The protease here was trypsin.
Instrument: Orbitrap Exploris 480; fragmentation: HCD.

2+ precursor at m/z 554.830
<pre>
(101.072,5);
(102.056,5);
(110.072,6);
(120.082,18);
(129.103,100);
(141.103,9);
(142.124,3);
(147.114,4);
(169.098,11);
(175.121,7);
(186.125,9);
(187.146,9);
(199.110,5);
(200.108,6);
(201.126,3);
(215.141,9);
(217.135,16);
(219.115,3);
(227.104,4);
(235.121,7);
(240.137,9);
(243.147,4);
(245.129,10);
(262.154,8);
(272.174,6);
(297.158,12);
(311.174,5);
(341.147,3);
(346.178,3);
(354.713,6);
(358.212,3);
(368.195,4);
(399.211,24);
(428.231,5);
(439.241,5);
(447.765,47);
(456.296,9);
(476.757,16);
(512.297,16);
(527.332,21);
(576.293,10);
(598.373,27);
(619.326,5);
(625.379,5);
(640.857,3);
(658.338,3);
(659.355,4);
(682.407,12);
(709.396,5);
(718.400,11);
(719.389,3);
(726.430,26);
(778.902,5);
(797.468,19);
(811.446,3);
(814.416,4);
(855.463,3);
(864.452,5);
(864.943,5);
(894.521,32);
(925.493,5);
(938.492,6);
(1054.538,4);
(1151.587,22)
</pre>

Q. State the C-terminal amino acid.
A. R = arginine.

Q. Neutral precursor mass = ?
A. 1107.645 Da [(m/z − 1.00728) × 2].

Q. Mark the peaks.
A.
* 175.121 = y(1) +R
* 272.174 = y(2) +P
* 456.296 = y(4) +AL
* 527.332 = y(5) +A
* 598.373 = y(6) +A
* 726.430 = y(7) +Q
* 797.468 = y(8) +A
* 894.521 = y(9) +P
* 447.765 = y(9)++
* 215.141 = b(2) +LT
* 187.146 = a(2)
* 297.158 = PAQ internal
* 368.195 = PAQA internal
* 101.072 = imm. Q

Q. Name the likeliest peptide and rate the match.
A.
  LTPAQAAALPR (almost certain)
Probably co-isolated: GGKPFTAFEKPENEGLIHSR (4+), giving b(3) 243.147, y(2) 262.154, y(3) 399.211, y(4) 512.297, y(5) 625.379, b(7) 659.355, y(6) 682.407, y(7) 811.446, y(8) 925.493, y(9) 1054.538, y(10) 1151.587